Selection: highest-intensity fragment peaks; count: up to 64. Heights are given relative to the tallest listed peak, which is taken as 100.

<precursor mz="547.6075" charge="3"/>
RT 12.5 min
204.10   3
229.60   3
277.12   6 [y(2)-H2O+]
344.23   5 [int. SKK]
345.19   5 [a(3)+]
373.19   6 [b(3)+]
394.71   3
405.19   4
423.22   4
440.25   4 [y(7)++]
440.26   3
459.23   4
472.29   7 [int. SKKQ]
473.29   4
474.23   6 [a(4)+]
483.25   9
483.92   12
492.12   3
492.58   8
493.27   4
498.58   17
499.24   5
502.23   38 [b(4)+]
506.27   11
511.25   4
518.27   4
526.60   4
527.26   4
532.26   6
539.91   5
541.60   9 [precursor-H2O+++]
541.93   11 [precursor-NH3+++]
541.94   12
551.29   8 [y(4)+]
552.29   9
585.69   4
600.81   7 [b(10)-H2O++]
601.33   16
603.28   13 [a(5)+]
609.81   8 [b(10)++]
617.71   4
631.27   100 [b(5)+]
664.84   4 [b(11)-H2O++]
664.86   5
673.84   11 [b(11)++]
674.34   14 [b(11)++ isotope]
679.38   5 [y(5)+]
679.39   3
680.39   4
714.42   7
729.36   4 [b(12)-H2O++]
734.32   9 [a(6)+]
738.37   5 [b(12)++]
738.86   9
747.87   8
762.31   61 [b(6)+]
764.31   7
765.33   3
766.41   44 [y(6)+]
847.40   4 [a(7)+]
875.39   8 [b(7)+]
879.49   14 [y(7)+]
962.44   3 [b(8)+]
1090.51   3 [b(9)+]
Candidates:
1. RDTEEMLSKKQEF, 99%
Modifications: none | Elemental formula: C69H113N19O25S | Calculated mass: 1639.7876 Da | Explained intensity: 67% | Protein match: Charged multivesicular body protein 4b (Chmp4b, Q9D8B3) | Species: Mus musculus | Measured neutral mass: 1639.801 Da | Order not fixed by the main ion series: R1-T3

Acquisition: Species sampled: Mus musculus. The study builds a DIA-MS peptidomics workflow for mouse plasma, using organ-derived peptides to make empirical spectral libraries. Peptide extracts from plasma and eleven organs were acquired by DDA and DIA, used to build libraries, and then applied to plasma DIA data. Recorded for this sample: material: muscle; extract: endogenous peptide extract. Was there a digestion step? No, the peptides were measured without protease treatment. Tandem mass spectra were obtained on timsTOF HT.